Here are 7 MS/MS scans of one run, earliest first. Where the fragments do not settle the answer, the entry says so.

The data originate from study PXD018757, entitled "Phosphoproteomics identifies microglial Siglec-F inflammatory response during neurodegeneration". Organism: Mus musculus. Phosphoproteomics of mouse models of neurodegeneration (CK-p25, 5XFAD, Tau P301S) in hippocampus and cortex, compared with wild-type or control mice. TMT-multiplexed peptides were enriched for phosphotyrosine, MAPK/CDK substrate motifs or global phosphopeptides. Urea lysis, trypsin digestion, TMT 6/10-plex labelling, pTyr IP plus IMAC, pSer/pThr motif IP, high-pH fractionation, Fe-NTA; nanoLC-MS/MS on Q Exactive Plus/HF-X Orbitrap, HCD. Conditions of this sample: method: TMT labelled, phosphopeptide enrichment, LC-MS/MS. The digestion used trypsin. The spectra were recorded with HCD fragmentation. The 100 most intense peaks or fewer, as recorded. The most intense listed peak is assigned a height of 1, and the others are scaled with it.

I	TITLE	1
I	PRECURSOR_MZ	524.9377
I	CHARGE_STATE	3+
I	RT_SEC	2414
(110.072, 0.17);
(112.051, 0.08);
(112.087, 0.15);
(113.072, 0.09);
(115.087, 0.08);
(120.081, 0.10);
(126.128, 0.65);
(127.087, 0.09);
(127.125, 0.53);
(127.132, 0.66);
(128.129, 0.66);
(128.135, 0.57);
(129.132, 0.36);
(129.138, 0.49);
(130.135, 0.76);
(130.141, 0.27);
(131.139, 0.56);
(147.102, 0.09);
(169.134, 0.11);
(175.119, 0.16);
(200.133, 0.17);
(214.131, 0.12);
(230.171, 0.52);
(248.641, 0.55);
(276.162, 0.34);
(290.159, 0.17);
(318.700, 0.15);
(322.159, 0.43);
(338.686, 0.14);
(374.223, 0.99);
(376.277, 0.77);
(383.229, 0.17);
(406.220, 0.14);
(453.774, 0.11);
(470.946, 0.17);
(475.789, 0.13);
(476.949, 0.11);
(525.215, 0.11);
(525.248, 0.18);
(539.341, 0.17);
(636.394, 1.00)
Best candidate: unknown

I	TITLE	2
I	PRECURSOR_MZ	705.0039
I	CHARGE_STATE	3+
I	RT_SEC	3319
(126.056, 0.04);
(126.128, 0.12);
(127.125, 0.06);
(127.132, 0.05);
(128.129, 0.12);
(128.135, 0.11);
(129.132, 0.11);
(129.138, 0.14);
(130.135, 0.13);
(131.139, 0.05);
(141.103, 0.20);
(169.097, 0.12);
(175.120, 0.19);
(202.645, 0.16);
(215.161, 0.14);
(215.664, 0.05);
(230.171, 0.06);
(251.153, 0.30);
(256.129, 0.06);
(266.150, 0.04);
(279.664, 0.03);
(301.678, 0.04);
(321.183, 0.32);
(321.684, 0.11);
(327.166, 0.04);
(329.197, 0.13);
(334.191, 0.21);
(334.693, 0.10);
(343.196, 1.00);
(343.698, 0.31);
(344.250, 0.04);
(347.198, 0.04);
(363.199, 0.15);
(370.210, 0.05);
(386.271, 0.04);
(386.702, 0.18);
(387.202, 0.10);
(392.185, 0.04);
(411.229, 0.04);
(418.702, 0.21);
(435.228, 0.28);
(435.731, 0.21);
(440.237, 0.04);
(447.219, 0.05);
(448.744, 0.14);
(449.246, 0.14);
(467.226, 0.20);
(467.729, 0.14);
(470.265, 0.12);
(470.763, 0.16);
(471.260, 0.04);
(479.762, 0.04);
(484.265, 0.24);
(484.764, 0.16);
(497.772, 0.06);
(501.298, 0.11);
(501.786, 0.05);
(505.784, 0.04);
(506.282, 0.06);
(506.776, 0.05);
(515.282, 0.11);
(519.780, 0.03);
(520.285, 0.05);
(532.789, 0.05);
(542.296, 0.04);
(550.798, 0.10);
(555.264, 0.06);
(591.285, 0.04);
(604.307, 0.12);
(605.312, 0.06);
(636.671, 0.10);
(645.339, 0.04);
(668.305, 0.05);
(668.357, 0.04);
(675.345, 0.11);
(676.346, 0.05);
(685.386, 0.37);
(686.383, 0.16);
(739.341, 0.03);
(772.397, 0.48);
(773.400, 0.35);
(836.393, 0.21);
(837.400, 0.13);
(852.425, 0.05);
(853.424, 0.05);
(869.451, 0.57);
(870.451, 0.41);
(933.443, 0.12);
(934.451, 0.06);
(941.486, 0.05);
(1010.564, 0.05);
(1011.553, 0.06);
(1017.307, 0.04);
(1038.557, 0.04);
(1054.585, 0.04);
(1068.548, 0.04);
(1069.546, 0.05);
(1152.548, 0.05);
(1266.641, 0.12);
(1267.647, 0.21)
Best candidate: unidentified

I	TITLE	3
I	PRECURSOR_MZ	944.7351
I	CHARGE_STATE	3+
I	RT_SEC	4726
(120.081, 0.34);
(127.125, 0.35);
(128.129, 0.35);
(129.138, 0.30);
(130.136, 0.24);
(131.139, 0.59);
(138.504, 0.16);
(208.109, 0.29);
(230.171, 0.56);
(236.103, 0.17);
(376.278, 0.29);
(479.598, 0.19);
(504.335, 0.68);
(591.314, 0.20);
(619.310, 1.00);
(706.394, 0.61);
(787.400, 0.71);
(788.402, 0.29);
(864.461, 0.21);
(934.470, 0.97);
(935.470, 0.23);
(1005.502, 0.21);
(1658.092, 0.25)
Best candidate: no peptide assigned

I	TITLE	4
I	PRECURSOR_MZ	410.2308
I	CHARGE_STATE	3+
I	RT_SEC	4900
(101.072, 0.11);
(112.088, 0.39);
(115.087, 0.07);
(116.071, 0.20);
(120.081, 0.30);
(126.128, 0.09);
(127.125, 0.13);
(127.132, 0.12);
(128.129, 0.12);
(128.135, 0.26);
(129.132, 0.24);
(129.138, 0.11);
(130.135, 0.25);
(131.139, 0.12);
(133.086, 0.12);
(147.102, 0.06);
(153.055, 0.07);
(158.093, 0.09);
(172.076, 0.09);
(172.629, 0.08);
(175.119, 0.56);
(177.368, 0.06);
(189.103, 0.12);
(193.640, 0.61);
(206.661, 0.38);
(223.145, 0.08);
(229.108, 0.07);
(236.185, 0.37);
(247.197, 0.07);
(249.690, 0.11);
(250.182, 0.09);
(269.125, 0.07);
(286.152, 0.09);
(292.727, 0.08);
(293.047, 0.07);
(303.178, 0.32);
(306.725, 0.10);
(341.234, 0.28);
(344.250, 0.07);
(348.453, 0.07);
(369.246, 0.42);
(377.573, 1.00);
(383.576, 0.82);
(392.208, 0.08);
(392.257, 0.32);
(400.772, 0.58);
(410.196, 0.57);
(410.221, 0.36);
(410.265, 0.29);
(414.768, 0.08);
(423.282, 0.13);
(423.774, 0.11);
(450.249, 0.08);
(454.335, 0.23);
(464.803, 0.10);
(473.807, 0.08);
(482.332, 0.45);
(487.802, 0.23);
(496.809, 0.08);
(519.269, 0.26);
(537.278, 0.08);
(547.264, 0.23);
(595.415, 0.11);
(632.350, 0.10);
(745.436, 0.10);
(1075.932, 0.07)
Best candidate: [+229.1629]-RLLS[+79.9663]FQR (fairly confident, 95%)
Matched intensity: 48%
Assigned peaks: Imm-Q (101.072) | Imm-R-NH3 (112.088) | Imm-F (120.081) | tag reporter (126.128) | tag reporter (127.125) | tag reporter (127.132) | tag reporter (128.129) | tag reporter (128.135) | tag reporter (129.132) | tag reporter (129.138) | tag reporter (130.135) | tag reporter (131.139) | y1-NH3 (158.093) | y1 (175.119) | b1++ (193.640) | b2++ (250.182) | y2-NH3 (286.152) | y2 (303.178) | b3++ (306.725) | b4-H3PO4++ (341.234) | parent-H3PO4+++ (377.573) | b5-H3PO4++ (414.768) | y3 (450.249) | b2-NH3 (482.332) | y4-H3PO4 (519.269) | b3-NH3 (595.415) | y5-H3PO4 (632.350) | y6-H3PO4 (745.436)

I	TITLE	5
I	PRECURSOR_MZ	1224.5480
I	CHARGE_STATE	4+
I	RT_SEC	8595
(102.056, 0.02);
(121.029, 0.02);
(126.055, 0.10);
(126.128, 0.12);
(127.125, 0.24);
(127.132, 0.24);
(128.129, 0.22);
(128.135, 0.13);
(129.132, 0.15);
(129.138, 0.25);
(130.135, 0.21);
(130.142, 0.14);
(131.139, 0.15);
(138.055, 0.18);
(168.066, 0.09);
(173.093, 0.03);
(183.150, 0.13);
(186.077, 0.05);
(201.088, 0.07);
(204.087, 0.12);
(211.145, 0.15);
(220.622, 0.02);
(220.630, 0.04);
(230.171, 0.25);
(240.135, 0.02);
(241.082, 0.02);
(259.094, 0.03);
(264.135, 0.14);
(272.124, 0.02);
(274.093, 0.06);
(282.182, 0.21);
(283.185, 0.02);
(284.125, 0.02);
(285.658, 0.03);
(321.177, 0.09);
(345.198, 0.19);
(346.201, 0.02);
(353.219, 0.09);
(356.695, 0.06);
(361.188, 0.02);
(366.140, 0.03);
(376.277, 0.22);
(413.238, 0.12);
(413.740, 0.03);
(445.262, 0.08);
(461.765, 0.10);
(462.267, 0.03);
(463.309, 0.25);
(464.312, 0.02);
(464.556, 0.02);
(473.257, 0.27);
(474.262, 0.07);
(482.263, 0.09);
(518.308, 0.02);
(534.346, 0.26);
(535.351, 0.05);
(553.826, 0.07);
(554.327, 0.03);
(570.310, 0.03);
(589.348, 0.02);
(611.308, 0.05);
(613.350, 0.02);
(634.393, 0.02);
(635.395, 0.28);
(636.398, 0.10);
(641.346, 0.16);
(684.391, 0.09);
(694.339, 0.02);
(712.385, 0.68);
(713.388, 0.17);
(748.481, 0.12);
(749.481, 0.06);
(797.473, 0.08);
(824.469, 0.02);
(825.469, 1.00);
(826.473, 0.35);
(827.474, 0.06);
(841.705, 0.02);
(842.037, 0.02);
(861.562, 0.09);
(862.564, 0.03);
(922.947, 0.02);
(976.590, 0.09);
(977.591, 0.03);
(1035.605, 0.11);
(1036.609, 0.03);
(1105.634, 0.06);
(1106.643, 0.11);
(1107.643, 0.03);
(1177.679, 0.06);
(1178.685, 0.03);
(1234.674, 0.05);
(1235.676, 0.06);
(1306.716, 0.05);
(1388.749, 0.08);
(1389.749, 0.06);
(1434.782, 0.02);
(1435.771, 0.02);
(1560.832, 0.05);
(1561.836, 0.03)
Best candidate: no reliable match

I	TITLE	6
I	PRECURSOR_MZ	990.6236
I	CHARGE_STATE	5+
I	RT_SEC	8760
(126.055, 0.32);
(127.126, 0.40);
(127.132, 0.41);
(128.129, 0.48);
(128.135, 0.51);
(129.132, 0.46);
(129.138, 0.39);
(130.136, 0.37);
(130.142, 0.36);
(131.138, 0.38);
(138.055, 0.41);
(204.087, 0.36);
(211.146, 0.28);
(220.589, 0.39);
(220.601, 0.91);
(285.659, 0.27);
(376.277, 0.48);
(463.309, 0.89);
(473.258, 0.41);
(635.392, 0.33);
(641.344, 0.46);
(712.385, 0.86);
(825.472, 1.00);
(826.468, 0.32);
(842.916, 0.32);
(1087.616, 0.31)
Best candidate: unknown

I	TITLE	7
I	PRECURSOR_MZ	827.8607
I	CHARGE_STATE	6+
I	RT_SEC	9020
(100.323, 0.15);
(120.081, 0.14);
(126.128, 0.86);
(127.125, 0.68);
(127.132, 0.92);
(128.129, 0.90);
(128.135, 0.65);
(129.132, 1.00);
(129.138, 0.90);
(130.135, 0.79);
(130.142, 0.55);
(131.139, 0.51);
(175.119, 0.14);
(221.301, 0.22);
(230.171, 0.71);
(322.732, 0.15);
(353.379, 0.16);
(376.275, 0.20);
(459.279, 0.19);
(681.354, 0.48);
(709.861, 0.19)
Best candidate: no peptide assigned